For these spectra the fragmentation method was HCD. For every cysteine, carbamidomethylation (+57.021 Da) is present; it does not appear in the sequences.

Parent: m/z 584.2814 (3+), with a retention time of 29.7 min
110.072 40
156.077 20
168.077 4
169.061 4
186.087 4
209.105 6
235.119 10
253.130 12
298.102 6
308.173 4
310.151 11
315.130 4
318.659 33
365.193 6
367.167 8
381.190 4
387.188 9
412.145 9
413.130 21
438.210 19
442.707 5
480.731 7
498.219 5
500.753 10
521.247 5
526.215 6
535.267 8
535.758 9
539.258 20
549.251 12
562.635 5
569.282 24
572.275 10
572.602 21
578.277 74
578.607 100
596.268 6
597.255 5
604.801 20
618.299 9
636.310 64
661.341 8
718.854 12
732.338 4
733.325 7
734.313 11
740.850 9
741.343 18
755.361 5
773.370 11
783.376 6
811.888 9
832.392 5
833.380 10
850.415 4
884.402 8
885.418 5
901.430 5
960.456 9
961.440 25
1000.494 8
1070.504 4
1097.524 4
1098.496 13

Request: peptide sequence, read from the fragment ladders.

Precursor at m/z 584.2814 and 3+, hence neutral mass 1749.822 Da.

y series (read from the C-terminus; start 19.018, water plus a proton):
y1 156.077: +137.059 = H
y2 253.130: +97.053 = P
y3 310.151: +57.021 = G
y4 381.190: +71.039 = A
y5 438.210: +57.020 = G
y6 539.258: +101.048 = T
y7 636.310: +97.052 = P
y8 773.370: +137.060 = H
y9 901.430: +128.060 = Q
y10 1000.494: +99.064 = V
From the last y ion up to MH+: 750.34 = residues not identified by this step

The b ions, taken from the N-terminus, build up from a proton (1.007):
b2 186.087: +185.080 = a mass that would fit A + N, or G + Q
b3 315.130: +129.043 = E

Given the precursor mass, the b ion at 315.130 and the y ion at 1000.494 break bonds that are 436.21 apart: residues not identified by this step

Partial sequence: <185.080>E<436.21>VQHPTGAGPH.

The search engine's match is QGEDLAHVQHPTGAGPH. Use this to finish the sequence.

QG weighs 185.080, for the gap of 185.080.
DLAH weighs 436.207, for the gap of 436.21.
Its calculated mass is 1749.818 Da, and the precursor gives 1749.822.

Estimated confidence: 99%
Fragment annotation:
156.077 y1 +H
253.130 y2 +P
310.151 y3 +G
381.190 y4 +A
438.210 y5 +G
539.258 y6 +T
636.310 y7 +P
318.659 y7++
773.370 y8 +H
387.188 y8++
901.430 y9 +Q
1000.494 y10 +V
500.753 y10++
569.282 y11++ +H
604.801 y12++ +A
661.341 y13++ +L
718.854 y14++ +D
783.376 y15++ +E
811.888 y16++ +G
186.087 b2 +QG
315.130 b3 +E
235.119 y2-H2O
521.247 y6-H2O
618.299 y7-H2O
755.361 y8-H2O
884.402 y9-NH3
442.707 y9-NH3++
168.077 b2-H2O
169.061 b2-NH3
298.102 b3-NH3
412.145 b4-H2O
413.130 b4-NH3
526.215 b5-NH3
596.268 b6-H2O
597.255 b6-NH3
733.325 b7-H2O
734.313 b7-NH3
367.167 b7-H2O++
832.392 b8-H2O
833.380 b8-NH3
960.456 b9-H2O
961.440 b9-NH3
480.731 b9-H2O++
1098.496 b10-NH3
740.850 b15-H2O++
741.343 b15-NH3++
578.277 precursor-H2O+++
578.607 precursor-NH3+++
209.105 internal AH
308.173 internal AHV
365.193 internal HVQ
110.072 immonium H